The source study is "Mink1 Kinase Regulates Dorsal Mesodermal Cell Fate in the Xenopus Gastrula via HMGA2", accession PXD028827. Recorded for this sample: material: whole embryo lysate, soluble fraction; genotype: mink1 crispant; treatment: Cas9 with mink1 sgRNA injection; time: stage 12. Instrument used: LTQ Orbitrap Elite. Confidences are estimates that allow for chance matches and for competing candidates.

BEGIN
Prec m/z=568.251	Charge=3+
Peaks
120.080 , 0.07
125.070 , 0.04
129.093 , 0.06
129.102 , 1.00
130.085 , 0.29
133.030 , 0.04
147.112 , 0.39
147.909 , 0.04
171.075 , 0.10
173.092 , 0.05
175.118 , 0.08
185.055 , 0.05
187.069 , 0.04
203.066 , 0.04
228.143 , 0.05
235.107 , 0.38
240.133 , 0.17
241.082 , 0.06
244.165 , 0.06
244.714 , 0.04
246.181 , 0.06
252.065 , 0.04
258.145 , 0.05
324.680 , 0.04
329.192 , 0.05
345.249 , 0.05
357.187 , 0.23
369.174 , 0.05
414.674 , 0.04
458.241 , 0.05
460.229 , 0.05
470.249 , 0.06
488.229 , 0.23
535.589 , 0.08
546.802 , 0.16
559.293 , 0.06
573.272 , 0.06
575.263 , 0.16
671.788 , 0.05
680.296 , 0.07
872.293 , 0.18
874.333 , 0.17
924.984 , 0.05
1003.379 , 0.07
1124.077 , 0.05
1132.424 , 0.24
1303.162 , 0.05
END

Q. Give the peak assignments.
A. y1 (147.112), y2 (246.181), y3 (345.249), b2 (228.143), b3 (357.187), b4 (488.229), b5 (575.263), y1-H2O (129.102), y1-NH3 (130.085), y8-H3PO4++ (458.241), b8-H3PO4 (874.333), b9-H3PO4 (1003.379), b10-H3PO4 (1132.424), b12-H3PO4++ (680.296), a3 (329.192), a4 (460.229), precursor-H3PO4+++ (535.589), int(SD-H2O) (185.055), int(SD) (203.066), int(EK-H2O) (240.133), int(EK) (258.145)

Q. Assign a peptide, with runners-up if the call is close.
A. RAEMSDS[Phospho]DEEKVVK
Conf.: very strong
Alternative assignments: -

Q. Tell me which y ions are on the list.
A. y1, y2 and y3.

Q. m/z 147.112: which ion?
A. What appears at m/z 147.112 is y1, namely the last residue (K), charge 1+.

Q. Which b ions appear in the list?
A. b2, b3, b4 and b5.